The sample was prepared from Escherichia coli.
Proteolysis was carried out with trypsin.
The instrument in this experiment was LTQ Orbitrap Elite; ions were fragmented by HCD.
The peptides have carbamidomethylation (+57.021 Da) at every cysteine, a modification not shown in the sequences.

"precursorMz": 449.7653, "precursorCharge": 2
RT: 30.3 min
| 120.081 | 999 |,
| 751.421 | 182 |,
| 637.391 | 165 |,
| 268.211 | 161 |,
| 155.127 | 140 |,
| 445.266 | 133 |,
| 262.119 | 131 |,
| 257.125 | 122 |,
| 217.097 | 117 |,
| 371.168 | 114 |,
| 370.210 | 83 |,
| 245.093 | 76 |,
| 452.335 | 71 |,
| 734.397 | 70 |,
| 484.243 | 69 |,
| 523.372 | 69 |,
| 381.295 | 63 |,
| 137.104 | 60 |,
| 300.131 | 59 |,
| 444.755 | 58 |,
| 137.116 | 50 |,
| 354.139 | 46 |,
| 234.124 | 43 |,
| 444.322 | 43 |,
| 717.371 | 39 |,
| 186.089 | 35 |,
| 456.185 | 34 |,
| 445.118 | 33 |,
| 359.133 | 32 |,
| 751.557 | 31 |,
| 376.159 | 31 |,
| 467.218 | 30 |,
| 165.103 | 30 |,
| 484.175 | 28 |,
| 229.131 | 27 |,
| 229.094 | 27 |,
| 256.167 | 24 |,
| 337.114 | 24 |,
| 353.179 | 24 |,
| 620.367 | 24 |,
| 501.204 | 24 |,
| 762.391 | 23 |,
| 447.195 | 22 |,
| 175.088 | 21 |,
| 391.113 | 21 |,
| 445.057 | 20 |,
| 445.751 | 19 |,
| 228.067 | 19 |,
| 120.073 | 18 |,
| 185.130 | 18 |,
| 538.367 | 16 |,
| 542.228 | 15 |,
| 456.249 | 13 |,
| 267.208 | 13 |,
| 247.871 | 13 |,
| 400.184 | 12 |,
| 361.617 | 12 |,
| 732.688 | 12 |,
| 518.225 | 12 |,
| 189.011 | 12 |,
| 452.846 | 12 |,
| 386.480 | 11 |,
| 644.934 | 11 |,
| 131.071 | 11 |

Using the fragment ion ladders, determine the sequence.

The 2+ precursor ion, m/z 449.7653, has neutral mass 897.516 Da.

y series, C-terminal end first, starting from the mass of water plus a proton (19.018):
y1 155.127: +136.109 = K(+8.01)
y2 268.211: +113.084 = L/I
y3 381.295: +113.084 = L/I
y4 452.335: +71.040 = A
y5 523.372: +71.037 = A
Spacing between the final y ion and MH+: 375.15 = a gap, not read here

b ladder as read from the N-terminus, with a proton (1.007) as the base:
b2 262.119: +261.112 = maybe F + N; order not shown
b3 376.159: +114.040 = N
b4 447.195: +71.036 = A
b5 518.225: +71.030 = A
Difference between MH+ less water and the last b ion: 362.29 = a gap, not read here

So far the sequence reads <gap 261.112>NAALLK(+8.01), with masses in place of the unread parts. L = Leu or Ile.

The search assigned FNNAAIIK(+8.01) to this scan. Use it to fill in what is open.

Gap 261.112 -> FN (261.111)
Whole peptide: calculated 897.516 Da, measured 897.516.

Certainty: confident, 99%
Matched peaks:
| m/z | ion |
|---|---|
| 120.081 | immonium F |
| 137.116 | y1-H2O+ |
| 155.127 | y1+ |
| 185.130 | AI internal |
| 186.089 | NA internal |
| 229.094 | NN internal |
| 234.124 | a2+ |
| 245.093 | b2-NH3+ |
| 256.167 | AAI internal |
| 257.125 | NAA internal |
| 262.119 | b2+ |
| 268.211 | y2+ |
| 300.131 | NNA internal |
| 359.133 | b3-NH3+ |
| 370.210 | NAAI internal |
| 371.168 | NNAA internal |
| 376.159 | b3+ |
| 381.295 | y3+ |
| 447.195 | b4+ |
| 452.335 | y4+ |
| 501.204 | b5-NH3+ |
| 518.225 | b5+ |
| 523.372 | y5+ |
| 620.367 | y6-NH3+ |